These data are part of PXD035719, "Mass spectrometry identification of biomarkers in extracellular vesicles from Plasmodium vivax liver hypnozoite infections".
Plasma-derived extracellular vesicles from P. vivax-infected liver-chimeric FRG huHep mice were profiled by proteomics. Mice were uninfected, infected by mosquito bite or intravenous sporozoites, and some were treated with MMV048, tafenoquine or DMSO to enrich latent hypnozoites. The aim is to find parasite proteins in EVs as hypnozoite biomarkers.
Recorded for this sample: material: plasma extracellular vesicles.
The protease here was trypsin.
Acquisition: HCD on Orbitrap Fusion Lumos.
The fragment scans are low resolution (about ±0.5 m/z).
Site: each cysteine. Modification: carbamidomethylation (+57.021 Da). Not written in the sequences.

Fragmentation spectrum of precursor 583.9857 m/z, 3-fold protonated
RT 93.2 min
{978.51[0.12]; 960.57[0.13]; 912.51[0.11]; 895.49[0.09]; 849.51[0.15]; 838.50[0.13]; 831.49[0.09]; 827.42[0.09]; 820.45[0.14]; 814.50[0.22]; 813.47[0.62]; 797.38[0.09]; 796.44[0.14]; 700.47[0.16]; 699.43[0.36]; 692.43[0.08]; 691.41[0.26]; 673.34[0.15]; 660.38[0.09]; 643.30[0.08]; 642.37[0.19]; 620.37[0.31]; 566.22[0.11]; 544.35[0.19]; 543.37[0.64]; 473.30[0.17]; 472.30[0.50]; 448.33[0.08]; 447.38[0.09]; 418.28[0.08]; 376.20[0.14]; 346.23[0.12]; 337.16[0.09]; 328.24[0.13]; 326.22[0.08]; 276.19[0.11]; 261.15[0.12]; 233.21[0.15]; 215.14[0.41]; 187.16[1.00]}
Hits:
#1 TILFDTFVNGVAPVEK: high, 99%
Monoisotopic mass: 1748.9349 Da
Precursor error: +0.2 ppm
Backbone bonds with an ion: 10 of 15
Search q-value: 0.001
Order not shown by the fragments: T1-I2, F4-T6, P13-V14, E15-K16
Identified fragments:
- 187.16: a2
- 215.14: b2
- 276.19: y2
- 328.24: b3
- 472.30: y4
- 473.30: y4 13C
- 543.37: y5
- 544.35: y5 13C
- 642.37: y6
- 643.30: y6 13C
- 673.34: b6-H2O
- 691.41: b6
- 692.43: b6 13C
- 699.43: y7
- 700.47: y7 13C
- 796.44: y8-NH3
- 797.38: y8-NH3 13C
- 813.47: y8
- 814.50: y8 13C
- 820.45: b7-H2O
- 838.50: b7
- 895.49: y9-NH3
- 912.51: y9